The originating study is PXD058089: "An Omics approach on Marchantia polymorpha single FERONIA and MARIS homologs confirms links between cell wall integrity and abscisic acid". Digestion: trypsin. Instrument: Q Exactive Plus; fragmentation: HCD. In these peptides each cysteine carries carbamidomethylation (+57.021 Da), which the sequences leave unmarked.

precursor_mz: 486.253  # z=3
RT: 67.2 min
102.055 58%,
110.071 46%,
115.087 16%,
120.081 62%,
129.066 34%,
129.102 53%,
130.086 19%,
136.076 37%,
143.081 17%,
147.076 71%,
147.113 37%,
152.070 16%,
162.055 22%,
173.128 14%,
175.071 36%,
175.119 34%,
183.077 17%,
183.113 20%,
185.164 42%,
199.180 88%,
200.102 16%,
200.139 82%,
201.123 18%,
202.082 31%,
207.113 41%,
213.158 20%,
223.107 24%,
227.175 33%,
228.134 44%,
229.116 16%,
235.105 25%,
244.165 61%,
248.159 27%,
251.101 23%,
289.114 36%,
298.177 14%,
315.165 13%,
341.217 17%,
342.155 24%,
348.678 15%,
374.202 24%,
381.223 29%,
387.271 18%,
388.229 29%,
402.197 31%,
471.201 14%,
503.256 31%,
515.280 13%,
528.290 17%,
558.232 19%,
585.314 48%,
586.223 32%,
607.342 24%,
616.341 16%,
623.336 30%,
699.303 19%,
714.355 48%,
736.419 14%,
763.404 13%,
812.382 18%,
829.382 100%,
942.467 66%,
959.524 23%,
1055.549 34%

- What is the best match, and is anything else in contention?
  {"SSNILLDEGFHPK": "99%"}

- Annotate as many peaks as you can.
  102.055 Imm-E | 110.071 Imm-H | 120.081 Imm-F | 129.102 y(1)-H2O | 130.086 y(1)-NH3 | 147.076 a(2) | 147.113 y(1) | 175.071 b(2) | 244.165 y(2) | 289.114 b(3) | 315.165 int SNI | 341.217 int NIL | 342.155 int GFH | 348.678 y(6)-H2O++ | 374.202 a(4) | 381.223 y(3) | 402.197 b(4) | 471.201 int EGFH | 515.280 b(5) | 528.290 y(4) | 585.314 y(5) | 714.355 y(6) | 829.382 y(7) | 942.467 y(8) | 1055.549 y(9)

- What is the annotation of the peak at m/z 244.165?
  At m/z 244.165 the ion is y(2), which denotes the last 2 residues (PK), charge 1+.

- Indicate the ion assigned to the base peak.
  The peak at m/z 829.382 is y(7): the last 7 residues (DEGFHPK), charge 1+.